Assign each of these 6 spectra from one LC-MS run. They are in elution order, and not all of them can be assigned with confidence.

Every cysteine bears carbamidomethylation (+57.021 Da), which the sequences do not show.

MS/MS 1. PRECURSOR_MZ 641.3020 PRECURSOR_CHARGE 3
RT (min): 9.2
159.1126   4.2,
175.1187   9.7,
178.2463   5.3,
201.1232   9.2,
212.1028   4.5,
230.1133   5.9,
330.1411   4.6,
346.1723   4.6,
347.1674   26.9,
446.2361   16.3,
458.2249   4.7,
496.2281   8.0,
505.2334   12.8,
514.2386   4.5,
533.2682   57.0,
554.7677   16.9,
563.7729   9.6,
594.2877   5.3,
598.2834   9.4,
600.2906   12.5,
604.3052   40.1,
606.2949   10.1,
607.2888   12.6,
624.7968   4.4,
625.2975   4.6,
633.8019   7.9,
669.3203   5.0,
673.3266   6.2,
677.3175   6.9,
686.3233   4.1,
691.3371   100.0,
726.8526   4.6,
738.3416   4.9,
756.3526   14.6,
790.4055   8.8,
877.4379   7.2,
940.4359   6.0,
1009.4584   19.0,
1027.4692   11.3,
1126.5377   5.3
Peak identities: nothing assigned
Proposed peptide: none found

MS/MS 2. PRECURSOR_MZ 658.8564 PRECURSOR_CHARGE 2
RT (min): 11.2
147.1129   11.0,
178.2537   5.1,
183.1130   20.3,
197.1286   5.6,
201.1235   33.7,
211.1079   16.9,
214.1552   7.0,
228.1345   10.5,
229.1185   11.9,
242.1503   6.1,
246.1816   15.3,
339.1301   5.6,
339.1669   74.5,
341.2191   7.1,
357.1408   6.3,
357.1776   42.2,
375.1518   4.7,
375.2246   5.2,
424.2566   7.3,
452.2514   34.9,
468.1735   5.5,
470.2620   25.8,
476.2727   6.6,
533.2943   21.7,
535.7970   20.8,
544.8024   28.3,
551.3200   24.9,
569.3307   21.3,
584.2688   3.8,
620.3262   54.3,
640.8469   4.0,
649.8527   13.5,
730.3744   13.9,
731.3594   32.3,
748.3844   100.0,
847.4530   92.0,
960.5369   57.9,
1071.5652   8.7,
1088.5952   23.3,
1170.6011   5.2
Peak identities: nothing assigned
Proposed peptide: no peptide assigned

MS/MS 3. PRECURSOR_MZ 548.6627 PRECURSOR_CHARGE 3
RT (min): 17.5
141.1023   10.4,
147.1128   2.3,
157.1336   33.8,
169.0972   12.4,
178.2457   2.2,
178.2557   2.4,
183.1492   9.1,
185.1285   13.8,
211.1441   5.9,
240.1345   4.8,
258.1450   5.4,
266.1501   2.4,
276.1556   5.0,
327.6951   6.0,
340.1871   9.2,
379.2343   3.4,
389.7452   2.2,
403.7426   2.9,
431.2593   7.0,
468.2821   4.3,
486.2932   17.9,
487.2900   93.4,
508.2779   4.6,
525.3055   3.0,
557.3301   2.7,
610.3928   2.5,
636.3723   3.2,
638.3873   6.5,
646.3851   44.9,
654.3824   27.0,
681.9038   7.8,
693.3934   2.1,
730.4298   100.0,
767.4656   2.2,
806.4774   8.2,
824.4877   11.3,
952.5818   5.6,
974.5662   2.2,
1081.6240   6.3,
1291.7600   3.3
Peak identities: nothing assigned
Proposed peptide: no peptide assigned

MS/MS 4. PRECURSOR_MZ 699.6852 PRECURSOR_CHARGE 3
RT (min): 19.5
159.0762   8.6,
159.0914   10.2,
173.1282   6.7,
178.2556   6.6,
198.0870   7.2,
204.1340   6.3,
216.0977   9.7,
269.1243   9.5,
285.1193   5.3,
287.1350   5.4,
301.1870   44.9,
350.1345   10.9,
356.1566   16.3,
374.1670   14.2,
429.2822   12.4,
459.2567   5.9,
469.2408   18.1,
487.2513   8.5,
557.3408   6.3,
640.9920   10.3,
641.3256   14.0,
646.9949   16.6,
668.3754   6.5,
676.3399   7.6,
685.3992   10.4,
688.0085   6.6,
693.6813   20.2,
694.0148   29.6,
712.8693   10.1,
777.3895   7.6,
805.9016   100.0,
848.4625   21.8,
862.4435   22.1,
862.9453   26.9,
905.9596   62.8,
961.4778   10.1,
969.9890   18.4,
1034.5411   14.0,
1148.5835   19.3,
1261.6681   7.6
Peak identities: 204.1340 = y2 | 301.1870 = y3 | 429.2822 = y4 | 557.3408 = y5 | 685.3992 = y6 | 848.4625 = y7 | 1034.5411 = y8 | 805.9016 = y13^2 | 862.4435 = y14^2 | 905.9596 = y15^2 | 969.9890 = y16^2 | 646.9949 = y16^3 | 159.0762 = b2 | 287.1350 = b3 | 374.1670 = b4 | 487.2513 = b5 | 668.3754 = y6-NH3 | 961.4778 = y16-NH3^2 | 269.1243 = b3-H2O | 356.1566 = b4-H2O | 469.2408 = b5-H2O | 459.2567 = a5 | 693.6813 = prec-H2O^3 | 694.0148 = prec-NH3^3 | 198.0870 = int SQ-H2O | 216.0977 = int SQ | 159.0914 = W immonium | 862.9453 = y14^2 iso1
Proposed peptide: ASQSISSW(+31.99)LAWYQQKPGK (moderate, 80%); else something else (very weak, 20%)

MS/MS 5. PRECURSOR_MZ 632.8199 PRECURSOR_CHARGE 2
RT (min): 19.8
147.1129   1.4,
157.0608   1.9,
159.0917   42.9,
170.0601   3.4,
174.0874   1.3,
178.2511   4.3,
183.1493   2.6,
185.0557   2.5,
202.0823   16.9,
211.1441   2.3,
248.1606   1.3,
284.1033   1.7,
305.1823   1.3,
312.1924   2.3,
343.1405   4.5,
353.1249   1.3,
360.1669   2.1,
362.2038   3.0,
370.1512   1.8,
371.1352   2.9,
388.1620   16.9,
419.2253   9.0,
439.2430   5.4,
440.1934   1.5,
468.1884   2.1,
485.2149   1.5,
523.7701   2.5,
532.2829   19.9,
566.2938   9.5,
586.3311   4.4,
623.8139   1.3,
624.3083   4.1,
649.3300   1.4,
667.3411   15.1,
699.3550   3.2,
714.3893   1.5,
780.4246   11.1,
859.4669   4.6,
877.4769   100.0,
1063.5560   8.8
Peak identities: 147.1129 = y1 | 586.3311 = b5 | 714.3893 = b6 | 623.8139 = prec-H2O^2 | 624.3083 = prec-NH3^2
Proposed peptide: SLQTRQQM(+15.99)EK (very weak, 35%); else NCIPLDTYLR (very weak, 15%); else something else (weak, 50%)
The fragments do not clearly separate these candidates.

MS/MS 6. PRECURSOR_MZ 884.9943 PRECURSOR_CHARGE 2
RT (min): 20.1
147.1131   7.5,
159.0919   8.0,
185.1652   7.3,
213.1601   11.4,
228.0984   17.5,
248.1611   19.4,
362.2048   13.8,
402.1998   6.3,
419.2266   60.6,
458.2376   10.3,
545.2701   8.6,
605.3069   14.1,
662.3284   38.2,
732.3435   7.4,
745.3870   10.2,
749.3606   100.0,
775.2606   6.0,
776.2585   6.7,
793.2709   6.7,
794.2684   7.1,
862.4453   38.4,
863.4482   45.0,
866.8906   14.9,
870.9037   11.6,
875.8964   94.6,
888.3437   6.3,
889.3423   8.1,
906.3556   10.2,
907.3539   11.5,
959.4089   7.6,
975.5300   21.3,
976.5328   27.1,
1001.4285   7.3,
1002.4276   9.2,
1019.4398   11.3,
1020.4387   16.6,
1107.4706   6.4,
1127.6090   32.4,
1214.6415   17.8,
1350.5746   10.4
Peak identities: 458.2376 = y4 | 545.2701 = y5 | 745.3870 = y7 | 1127.6090 = y11 | 1214.6415 = y12 | 213.1601 = b2 | 185.1652 = a2
Proposed peptide: IVLTQSPATLSLSPGER (strong, 90%)
Cleavage: one end was not made by the enzyme

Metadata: Sample: Homo sapiens. Enzymatic digestion was performed using trypsin. MS instrument: Orbitrap Fusion Lumos | fragmentation: HCD.